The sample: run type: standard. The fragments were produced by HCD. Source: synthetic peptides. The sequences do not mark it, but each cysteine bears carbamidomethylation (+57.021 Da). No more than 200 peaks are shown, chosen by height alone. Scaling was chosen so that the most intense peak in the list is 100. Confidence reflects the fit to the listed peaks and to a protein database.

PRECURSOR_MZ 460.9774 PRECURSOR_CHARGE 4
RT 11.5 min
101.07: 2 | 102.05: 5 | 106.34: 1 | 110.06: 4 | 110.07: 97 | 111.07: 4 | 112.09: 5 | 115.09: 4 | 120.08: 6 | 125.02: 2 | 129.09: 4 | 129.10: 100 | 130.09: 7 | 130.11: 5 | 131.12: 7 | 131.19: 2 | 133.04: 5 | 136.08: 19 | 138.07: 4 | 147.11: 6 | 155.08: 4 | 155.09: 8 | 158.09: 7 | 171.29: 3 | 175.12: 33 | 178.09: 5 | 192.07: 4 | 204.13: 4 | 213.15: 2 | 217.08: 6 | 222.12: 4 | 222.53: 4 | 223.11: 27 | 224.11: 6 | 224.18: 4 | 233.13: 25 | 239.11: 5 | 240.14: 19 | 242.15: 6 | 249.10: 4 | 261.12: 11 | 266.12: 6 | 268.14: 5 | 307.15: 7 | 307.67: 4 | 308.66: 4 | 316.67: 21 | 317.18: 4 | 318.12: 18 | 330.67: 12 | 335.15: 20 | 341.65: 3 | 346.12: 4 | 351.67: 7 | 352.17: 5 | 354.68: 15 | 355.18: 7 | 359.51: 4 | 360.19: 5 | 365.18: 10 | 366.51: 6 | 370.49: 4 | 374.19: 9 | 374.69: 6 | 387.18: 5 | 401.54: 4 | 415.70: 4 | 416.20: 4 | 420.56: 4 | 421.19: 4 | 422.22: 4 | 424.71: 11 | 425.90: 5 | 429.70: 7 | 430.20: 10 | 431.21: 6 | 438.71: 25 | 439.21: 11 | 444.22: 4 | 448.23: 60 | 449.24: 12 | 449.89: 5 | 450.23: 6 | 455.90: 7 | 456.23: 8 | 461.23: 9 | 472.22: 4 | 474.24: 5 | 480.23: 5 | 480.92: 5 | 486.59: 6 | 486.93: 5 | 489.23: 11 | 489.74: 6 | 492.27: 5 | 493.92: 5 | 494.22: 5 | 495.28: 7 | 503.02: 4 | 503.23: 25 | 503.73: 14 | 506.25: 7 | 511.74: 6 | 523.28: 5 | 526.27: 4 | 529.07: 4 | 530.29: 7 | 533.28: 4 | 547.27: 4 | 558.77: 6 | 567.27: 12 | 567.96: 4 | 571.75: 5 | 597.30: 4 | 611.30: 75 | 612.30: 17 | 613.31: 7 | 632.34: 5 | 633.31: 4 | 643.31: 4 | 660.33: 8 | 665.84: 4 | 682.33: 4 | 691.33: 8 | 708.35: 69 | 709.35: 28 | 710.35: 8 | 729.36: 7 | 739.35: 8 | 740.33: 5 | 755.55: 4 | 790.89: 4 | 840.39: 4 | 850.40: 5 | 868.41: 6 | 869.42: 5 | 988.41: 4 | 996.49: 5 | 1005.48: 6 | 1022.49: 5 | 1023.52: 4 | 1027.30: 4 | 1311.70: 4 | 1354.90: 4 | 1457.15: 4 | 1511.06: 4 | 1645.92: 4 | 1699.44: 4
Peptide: HQRTHSEEKPYLCR
P(correct): 99%
Modifications: only the fixed ones; Mass error: +0.3 ppm; Share of listed intensity explained: 53%; Bonds covered: 11 of 13
Peak identities: 101.07 (imm. Q), 102.05 (imm. E), 110.07 (imm. H), 111.07 (imm. H M+1), 112.09 (imm. R-NH3), 133.04 (imm. C(cam)), 136.08 (imm. Y), 158.09 (y1-NH3), 175.12 (y1), 217.08 (SE internal), 233.13 (PY-CO internal), 249.10 (b2-NH3), 261.12 (PY internal), 266.12 (b2), 318.12 (y2-NH3), 330.67 (b5 2+), 335.15 (y2), 346.12 (SEE internal), 354.68 (y5 2+), 355.18 (y5 2+ M+1), 365.18 (b6-H2O 2+), 422.22 (b3), 429.70 (b7-H2O 2+), 438.71 (b7 2+), 439.21 (b7 2+ M+1), 448.23 (y3), 449.24 (y3 M+1), 474.24 (y7-H2O 2+), 494.22 (b8-H2O 2+), 495.28 (a4), 503.23 (b8 2+), 503.73 (b8 2+ M+1), 506.25 (b4-NH3), 523.28 (b4), 567.27 (b9 2+), 611.30 (y4), 612.30 (y4 M+1), 613.31 (y4 M+2), 632.34 (a5), 660.33 (b5), 691.33 (y5-NH3), 708.35 (y5), 709.35 (y5 M+1), 710.35 (y5 M+2), 988.41 (b8-NH3)